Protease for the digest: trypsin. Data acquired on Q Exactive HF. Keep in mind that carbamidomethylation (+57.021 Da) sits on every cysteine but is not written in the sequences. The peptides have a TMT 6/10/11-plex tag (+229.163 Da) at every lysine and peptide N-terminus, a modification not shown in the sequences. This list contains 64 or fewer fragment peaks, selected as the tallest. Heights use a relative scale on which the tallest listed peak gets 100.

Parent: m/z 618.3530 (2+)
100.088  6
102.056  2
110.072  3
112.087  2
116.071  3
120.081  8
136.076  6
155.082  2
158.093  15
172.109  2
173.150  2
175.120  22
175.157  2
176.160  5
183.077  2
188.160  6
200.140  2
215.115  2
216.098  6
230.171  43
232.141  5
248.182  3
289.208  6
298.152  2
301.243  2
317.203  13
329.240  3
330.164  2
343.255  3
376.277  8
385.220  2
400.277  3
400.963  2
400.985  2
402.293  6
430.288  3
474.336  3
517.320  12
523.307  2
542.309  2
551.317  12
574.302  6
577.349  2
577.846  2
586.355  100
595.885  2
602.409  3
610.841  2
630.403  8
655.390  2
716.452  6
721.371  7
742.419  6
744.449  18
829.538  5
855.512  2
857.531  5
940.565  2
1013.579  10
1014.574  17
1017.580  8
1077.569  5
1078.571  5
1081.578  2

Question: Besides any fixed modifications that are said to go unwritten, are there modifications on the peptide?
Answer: Yes. To report: oxidation on M7.

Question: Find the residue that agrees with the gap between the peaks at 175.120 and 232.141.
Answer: The gap is 57.021, which matches glycine (G), residue mass 57.021.

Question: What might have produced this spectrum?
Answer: SISINLM(ox)GR
How sure: very strong, 99%
Runners-up: none in contention

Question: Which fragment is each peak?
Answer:
586.355 → precursor-64(2+)
230.171 → tag ion
175.120 → y1
744.449 → b5
158.093 → y1-17
317.203 → b1
517.320 → b3
630.403 → b4
742.419 → y7-64
402.293 → a2
716.452 → a5
289.208 → a1
829.538 → a6
232.141 → y2
857.531 → b6
430.288 → b2
602.409 → a4
215.115 → y2-17
542.309 → y5-64
655.390 → y6-64
112.087 → R-17 immonium
855.512 → y8-64
940.565 → b7-64

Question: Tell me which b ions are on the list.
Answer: b1, b2, b3, b4, b5 and b6.